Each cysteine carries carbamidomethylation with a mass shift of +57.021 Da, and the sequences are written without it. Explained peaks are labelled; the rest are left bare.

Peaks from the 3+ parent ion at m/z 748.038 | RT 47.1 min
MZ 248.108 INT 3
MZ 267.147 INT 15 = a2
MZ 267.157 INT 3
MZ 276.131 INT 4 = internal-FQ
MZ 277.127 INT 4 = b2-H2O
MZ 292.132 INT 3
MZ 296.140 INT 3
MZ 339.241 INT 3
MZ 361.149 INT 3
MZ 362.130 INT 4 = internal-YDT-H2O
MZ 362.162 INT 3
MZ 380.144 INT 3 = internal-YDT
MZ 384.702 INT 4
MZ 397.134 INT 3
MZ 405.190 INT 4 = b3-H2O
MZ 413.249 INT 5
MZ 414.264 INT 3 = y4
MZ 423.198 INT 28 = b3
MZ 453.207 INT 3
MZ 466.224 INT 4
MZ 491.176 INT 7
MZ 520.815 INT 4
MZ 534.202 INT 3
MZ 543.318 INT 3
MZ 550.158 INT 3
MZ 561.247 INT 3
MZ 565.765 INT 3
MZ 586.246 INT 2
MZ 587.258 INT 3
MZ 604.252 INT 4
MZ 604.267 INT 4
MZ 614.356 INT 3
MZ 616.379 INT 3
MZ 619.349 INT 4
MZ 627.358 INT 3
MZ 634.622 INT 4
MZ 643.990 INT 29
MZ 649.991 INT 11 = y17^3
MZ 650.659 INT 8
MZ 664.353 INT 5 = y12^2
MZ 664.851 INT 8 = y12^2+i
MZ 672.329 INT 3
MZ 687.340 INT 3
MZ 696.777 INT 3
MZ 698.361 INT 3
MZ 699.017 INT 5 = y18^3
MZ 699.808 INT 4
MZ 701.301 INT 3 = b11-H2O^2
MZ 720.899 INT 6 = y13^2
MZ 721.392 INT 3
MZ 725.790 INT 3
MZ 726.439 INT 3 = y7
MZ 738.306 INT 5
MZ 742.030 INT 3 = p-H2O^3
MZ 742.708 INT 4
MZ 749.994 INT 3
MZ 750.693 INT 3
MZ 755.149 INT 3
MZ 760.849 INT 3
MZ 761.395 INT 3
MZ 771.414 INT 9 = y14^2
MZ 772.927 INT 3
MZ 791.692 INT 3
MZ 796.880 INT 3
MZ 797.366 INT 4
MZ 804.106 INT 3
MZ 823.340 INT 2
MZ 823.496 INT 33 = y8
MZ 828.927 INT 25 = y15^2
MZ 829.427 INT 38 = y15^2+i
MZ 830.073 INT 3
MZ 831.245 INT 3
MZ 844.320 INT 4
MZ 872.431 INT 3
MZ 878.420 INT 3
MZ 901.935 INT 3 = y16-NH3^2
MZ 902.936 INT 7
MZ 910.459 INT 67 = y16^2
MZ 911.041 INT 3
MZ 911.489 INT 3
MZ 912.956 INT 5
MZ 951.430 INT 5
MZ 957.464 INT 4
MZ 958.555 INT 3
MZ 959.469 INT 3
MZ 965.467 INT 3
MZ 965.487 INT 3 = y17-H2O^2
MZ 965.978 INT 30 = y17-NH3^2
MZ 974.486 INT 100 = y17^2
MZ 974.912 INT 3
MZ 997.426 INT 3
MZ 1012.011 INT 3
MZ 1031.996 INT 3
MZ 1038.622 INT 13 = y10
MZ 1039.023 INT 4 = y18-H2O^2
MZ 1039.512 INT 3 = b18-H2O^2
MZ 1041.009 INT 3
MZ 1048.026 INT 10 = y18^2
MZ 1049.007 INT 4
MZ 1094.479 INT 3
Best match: FFQYDTLCESKPLAQGPLK, probability 99%
Modifications: only the fixed ones | Elemental formula: C103H156N24O30S | Explained intensity: 63% | Cleavages seen: 11 of 18 | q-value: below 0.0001 | Measured neutral mass: 2241.092 Da | Order taken from the database: C8-E9, S10-K11, L13-Q15, G16-K19

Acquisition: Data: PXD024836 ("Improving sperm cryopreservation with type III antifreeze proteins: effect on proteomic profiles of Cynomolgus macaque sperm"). The sample: organism: Macaca fascicularis; material: sperm. Digested with trypsin. Measurements were performed with timsTOF Pro as the instrument.